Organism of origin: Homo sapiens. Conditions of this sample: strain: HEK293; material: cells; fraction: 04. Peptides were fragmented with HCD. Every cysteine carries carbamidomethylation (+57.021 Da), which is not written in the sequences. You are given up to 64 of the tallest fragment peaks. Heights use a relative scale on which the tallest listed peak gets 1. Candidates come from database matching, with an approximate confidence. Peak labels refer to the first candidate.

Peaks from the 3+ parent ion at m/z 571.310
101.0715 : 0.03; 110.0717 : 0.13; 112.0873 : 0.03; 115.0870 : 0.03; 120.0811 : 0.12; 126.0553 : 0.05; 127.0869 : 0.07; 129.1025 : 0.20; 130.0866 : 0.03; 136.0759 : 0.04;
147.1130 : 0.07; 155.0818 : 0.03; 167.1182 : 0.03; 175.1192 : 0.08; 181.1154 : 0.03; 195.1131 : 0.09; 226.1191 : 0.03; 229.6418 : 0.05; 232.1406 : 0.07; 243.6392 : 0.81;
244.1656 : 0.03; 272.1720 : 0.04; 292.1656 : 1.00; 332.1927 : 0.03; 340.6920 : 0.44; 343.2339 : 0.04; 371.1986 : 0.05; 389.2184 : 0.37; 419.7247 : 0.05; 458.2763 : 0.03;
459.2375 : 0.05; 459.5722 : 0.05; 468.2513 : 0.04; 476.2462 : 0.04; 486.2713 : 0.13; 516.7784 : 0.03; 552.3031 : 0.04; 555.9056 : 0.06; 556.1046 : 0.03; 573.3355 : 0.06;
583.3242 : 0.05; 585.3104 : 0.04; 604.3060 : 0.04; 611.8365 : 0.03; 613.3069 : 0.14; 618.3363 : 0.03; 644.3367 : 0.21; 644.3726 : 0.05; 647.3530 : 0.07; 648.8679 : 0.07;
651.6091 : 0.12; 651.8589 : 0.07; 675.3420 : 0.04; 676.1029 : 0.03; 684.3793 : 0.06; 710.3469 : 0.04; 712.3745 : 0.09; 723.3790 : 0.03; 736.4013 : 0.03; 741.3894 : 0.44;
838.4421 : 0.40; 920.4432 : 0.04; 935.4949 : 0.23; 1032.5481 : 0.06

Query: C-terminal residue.
Lysine, written K.

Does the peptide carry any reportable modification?
The answer is no.

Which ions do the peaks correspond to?
129.1025	y1-H2O
130.0866	y1-NH3
147.1130	y1
167.1182	a2
195.1131	b2
226.1191	internal PAG
292.1656	b3
371.1986	y9++
389.2184	b4
419.7247	y10++
458.2763	a5
468.2513	y11++
476.2462	y6
486.2713	b5
516.7784	y12++
583.3242	b6
644.3367	y8
723.3790	y9-H2O
741.3894	y9
838.4421	y10
935.4949	y11
1032.5481	y12

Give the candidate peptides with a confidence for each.
  PPPPPPPPPPPPAGGTGGK: secure

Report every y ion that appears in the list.
y1, y6, y8, y9, y10, y11 and y12.

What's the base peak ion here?
m/z 292.1656: b3, the first 3 residues (PPP), charge 1+.

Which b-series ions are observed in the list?
b2, b3, b4, b5 and b6.

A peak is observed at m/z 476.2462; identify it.
The ion y6 gives the peak at m/z 476.2462; it corresponds to the last 6 residues (GGTGGK), charge 1+.